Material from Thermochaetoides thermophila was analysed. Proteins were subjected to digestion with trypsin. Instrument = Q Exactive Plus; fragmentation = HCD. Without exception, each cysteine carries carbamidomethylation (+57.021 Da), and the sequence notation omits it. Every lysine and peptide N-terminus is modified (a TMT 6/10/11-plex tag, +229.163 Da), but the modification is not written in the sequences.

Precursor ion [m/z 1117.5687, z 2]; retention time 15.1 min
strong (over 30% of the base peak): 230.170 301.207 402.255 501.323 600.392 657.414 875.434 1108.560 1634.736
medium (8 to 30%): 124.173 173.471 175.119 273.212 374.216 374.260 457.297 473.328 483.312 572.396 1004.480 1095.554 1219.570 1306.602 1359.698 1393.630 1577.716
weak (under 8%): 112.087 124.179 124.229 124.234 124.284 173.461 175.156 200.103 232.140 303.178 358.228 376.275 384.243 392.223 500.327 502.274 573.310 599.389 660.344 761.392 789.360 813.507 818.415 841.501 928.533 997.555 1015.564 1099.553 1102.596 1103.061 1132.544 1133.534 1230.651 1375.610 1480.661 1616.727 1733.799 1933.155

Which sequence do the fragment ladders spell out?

Since the precursor at m/z 1117.5687 has charge 2+, its neutral mass is 2233.123 Da.

y series from the C-terminal end, starting value H2O + H+ (19.018):
y1 175.119: +156.101 = R
y2 232.140: +57.021 = G
y3 303.178: +71.038 = A
y4 374.216: +71.038 = A
y5 502.274: +128.058 = Q
y6 573.310: +71.036 = A
y7 660.344: +87.034 = S
y8 761.392: +101.048 = T
y9 818.415: +57.023 = G
y10 875.434: +57.019 = G
y11 1004.480: +129.046 = E
y12 1132.544: +128.064 = Q
y13 1219.570: +87.026 = S
y14 1306.602: +87.032 = S
y15 1393.630: +87.028 = S
y16 1480.661: +87.031 = S
y17 1577.716: +97.055 = P
y18 1634.736: +57.020 = G
y19 1733.799: +99.063 = V
From the last y ion up to MH+: 500.33 = residues not identified by this step

b series (read from the N-terminus; start 1.007, a proton):
b1 301.207: +300.200 = A with the terminal +229.16
b2 402.255: +101.048 = T
b3 501.323: +99.068 = V
b4 600.392: +99.069 = V
b5 657.414: +57.022 = G
b7 841.501: +184.087 = possibly P + S (order not shown)
b8 928.533: +87.032 = S
b9 1015.564: +87.031 = S
b10 1102.596: +87.032 = S
b11 1230.651: +128.055 = Q
b12 1359.698: +129.047 = E

Matched to ATVVGPSSSSQEGGTSAQAAGR, 2233.114 Da calc.

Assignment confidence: 99%
Peak labels: 112.087 [immonium R-NH3], 175.119 [y1+], 200.103 [internal-AQ], 230.170 [tag ion], 232.140 [y2+], 273.212 [a1+], 301.207 [b1+], 303.178 [y3+], 374.216 [y4+], 374.260 [a2+], 384.243 [b2-H2O+], 402.255 [b2+], 473.328 [a3+], 483.312 [b3-H2O+], 501.323 [b3+], 502.274 [y5+], 572.396 [a4+], 573.310 [y6+], 600.392 [b4+], 657.414 [b5+], 660.344 [y7+], 761.392 [y8+], 789.360 [y17++], 813.507 [a7+], 818.415 [y9+], 841.501 [b7+], 875.434 [y10+], 928.533 [b8+], 997.555 [b9-H2O+], 1004.480 [y11+], 1015.564 [b9+], 1102.596 [b10+], 1108.560 [precursor-H2O++], 1132.544 [y12+], 1219.570 [y13+], 1230.651 [b11+], 1306.602 [y14+], 1359.698 [b12+], 1375.610 [y15-H2O+], 1393.630 [y15+], 1480.661 [y16+], 1577.716 [y17+], 1616.727 [y18-H2O+], 1634.736 [y18+], 1733.799 [y19+]